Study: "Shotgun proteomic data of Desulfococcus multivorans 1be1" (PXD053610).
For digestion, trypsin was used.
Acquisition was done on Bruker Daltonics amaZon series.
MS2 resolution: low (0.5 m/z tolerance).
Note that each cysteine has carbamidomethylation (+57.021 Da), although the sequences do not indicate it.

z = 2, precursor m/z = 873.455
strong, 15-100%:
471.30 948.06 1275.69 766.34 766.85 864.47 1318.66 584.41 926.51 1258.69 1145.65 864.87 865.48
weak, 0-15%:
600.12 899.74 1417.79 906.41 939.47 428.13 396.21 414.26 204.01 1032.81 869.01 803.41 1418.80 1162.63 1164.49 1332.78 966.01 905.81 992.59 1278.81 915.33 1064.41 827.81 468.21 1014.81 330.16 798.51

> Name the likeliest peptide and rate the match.
TLNVGDGYQDVIGPLGK
Confidence: 0.99

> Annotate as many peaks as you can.
204.01 y2 | 396.21 y4-H2O | 414.26 y4 | 428.13 b4 | 468.21 b5-NH3 | 471.30 y5 | 584.41 y6 | 600.12 b6 | 766.34 y15^2 | 798.51 y8 | 803.41 b8-NH3 | 864.47 parent-H2O^2 | 926.51 y9 | 1145.65 b11-NH3 | 1162.63 b11 | 1258.69 b12-NH3 | 1275.69 b12 | 1318.66 y13 | 1332.78 b13 | 1417.79 y14 | 1418.80 y14 iso1

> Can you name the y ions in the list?
y2, y4, y5, y6, y8, y9, y13, y14 and y15.

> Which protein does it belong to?
Oxidoreductase FAD/NAD(P)-binding domain protein (dsmv_1759, S7TY79), residues 76 to 92.